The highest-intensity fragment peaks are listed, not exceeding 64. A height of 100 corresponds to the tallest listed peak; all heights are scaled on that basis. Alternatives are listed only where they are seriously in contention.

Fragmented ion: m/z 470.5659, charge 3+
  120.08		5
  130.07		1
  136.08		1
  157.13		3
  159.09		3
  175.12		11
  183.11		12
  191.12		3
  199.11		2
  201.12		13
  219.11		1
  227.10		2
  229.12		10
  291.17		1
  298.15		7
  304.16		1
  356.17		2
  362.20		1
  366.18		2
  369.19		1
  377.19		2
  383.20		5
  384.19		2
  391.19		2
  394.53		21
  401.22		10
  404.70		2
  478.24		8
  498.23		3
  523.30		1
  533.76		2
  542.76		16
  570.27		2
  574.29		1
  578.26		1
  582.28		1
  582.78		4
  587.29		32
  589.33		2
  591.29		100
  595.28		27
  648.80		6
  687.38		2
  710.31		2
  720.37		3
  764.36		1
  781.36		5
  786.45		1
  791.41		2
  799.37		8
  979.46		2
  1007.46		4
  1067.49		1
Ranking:
* LDPERPDWPER (0.99)
Chemical formula: C62H92N18O20
Share of listed intensity explained: 82%
Bond coverage: 9 of 10
Observed mass: 1408.676 Da
Labelled peaks:
591.29 → y9²⁺
587.29 → y4
595.28 → internal PERPD
394.53 → y9³⁺
542.76 → y8²⁺
201.12 → a2
175.12 → y1
401.22 → y3
229.12 → b2
478.24 → y7²⁺
799.37 → y6
648.80 → y10²⁺
781.36 → y6-H2O
383.20 → y3-H2O
582.78 → y9-NH3²⁺
159.09 → imm W
498.23 → internal DPER
384.19 → y3-NH3
227.10 → internal PE
199.11 → internal PE-CO
391.19 → y6-H2O²⁺
570.27 → y4-NH3
533.76 → y8-H2O²⁺
369.19 → internal RPD
304.16 → y2
1067.49 → y8-NH3
582.28 → y9-H2O²⁺

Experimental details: Species of origin: Moorella thermoacetica ATCC 39073. Proteins extracted with 1% SDS and 8 M urea, sonicated, trypsin digested, C18 spin column cleanup; EASY-nano-LC 1200 coupled to Orbitrap Fusion Lumos, DDA, label-free. Proteolysis: trypsin. Instrument: Orbitrap Fusion Lumos, HCD.